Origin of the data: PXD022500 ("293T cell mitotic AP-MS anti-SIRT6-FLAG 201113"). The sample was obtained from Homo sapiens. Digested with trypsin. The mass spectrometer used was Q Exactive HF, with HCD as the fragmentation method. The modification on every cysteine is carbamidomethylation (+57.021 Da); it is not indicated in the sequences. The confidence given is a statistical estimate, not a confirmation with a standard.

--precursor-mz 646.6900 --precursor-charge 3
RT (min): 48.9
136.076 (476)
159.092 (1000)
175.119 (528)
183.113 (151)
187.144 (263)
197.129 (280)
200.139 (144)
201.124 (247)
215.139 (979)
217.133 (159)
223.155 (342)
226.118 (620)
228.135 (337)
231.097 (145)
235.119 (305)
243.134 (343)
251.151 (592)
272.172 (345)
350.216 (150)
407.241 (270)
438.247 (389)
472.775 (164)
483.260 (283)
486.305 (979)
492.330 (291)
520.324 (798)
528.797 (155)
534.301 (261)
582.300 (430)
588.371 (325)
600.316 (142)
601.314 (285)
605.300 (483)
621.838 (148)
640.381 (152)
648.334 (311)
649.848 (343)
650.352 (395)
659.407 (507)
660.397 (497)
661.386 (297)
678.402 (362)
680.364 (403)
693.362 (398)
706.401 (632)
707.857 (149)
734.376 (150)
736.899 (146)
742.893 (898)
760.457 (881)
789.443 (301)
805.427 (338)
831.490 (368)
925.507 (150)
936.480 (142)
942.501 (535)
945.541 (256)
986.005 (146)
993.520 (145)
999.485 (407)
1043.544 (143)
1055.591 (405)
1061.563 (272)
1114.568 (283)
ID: HLVGLWTADNATATNLLK [firm]
Cleavages seen: 11 of 17; From protein: DnaJ homolog subfamily C member 13 (DNAJC13, O75165); Species: Homo sapiens; Observed mass: 1937.048 Da
Annotated peaks:
159.092  Imm-W
187.144  y3^2
223.155  a2
251.151  b2
350.216  b3
407.241  b4
492.330  a5
520.324  b5
588.371  y5
659.407  y6
706.401  b6
760.457  y7
789.443  b7-H2O
831.490  y8
945.541  y9
993.520  b9
1043.544  y10-NH3
1114.568  y11-NH3